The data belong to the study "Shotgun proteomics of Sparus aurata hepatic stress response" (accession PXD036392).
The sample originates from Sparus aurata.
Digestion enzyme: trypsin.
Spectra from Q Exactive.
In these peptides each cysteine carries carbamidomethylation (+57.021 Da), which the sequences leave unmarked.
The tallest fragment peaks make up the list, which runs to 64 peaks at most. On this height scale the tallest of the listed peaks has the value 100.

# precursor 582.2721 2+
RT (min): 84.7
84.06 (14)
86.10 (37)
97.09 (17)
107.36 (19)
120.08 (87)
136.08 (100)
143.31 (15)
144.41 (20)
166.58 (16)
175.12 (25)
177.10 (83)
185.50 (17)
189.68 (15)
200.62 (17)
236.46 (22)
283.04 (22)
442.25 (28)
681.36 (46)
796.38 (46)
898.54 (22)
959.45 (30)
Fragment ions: 136.08 immonium Y, 120.08 immonium F, 177.10 a2, 796.38 y6, 681.36 y5, 86.10 immonium L/I, 959.45 y7, 175.12 y1
Hits: {"GFYDTYLER": "confident, 99%"}
Modifications: none
Formula: C54H74N12O17
Calculated mass: 1162.5295 Da
Explained intensity: 65%
Backbone bonds with an ion: 4 of 8
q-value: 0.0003
Protein match: 5-formyltetrahydrofolate cyclo-ligase (MTHFS, A0A671THV6)
Location: 150-158
Residues whose order the peaks leave open: G1-F2, T5-E8